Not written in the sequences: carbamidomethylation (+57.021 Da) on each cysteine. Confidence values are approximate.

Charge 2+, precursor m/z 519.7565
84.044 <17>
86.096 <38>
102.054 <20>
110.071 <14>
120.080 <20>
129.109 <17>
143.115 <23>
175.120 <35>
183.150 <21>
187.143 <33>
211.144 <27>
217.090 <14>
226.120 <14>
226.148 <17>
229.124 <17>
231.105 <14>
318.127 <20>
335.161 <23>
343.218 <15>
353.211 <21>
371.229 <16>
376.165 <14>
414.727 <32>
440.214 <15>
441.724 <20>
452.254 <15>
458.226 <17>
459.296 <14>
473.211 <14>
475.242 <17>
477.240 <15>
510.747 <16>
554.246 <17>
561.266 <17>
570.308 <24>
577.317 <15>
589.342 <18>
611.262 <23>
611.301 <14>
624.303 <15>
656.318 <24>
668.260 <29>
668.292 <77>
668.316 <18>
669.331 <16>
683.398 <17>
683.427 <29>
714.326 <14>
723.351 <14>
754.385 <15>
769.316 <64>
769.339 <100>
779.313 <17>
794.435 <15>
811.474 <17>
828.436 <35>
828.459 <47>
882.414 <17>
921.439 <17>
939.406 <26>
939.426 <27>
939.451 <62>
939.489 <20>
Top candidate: VGLTGFECR (near certain)
Calculated monoisotopic mass: 1037.4964 Da
Intensity explained: 31%
Cleavages seen: 6 of 8
Protein match: AN1-type zinc finger protein 6 (ZFAND6, Q6FIF0)
Residues: 156-164
Species: Homo sapiens
Precursor neutral mass: 1037.498 Da
Stretches of unproven order: F6-C8
Peak annotations: 84.044 immonium E-H2O; 86.096 immonium L/I; 102.054 immonium E; 120.080 immonium F; 175.120 y1; 318.127 y2-NH3; 371.229 b4; 376.165 y6-H2O^2; 510.747 parent-H2O^2; 611.262 y4; 668.292 y5; 769.339 y6; 882.414 y7; 921.439 y8-H2O; 939.426 y8

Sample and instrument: The analysed material came from Homo sapiens. Sample details: strain: 201B7 induced pluripotent stem cell line (passage 32); material: cell lysate tryptic digest. The proteins had been digested by trypsin. Spectra from TripleTOF 5600.